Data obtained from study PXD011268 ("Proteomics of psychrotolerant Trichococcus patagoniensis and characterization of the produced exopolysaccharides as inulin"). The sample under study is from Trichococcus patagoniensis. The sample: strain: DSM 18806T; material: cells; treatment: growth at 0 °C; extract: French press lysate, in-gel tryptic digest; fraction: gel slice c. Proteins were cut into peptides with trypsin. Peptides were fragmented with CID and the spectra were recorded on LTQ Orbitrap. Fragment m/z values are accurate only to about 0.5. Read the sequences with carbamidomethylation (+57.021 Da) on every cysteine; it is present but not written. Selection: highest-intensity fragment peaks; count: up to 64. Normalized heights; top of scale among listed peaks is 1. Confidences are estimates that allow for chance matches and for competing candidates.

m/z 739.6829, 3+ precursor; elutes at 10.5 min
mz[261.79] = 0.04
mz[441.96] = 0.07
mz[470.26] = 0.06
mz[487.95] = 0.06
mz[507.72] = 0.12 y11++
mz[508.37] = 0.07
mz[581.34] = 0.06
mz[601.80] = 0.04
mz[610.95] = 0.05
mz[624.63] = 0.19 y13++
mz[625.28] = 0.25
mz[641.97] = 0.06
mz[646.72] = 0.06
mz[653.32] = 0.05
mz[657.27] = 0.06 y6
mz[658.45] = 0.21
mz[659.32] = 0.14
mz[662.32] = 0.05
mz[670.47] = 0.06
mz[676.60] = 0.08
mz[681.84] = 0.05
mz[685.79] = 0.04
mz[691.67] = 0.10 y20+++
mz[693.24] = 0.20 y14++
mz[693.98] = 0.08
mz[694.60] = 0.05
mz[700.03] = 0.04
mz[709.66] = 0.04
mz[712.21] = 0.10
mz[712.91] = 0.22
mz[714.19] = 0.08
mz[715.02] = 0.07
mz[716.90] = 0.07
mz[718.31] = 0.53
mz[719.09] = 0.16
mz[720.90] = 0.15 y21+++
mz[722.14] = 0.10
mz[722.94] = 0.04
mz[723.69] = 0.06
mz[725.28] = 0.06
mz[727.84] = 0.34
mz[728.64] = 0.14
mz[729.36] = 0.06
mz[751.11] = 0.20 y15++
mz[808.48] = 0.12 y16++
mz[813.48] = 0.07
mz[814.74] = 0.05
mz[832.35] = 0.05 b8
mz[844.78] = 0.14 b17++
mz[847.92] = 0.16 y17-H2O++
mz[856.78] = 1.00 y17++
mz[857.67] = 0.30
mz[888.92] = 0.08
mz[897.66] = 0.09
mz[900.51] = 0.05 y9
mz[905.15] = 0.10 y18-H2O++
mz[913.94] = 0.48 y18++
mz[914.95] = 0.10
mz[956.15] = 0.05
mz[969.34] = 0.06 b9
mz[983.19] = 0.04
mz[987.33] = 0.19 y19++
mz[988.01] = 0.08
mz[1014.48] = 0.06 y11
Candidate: GSVM(ox)NPN(deam)DHPHGGGEGKSPIGR
Reliability: 85%
Alternative assignments: GSVM(ox)N(deam)PNDHPHGGGEGKSPIGR, probability 10%
The fragments leave the site open.
Mods: oxidation on M4 and deamidation on N7
Formula: C90H141N31O33S
Mass error: +10.8 ppm
Matched intensity: 43%
Bonds covered: 13 of 21
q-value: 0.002
Protein match: Large ribosomal subunit protein uL2 (rplB, A0A2T5IPC1)
Location: 222-243
Species: Trichococcus patagoniensis
Measured neutral mass: 2216.027 Da
Order taken from the database: P10-H11, G14-G16, S18-R22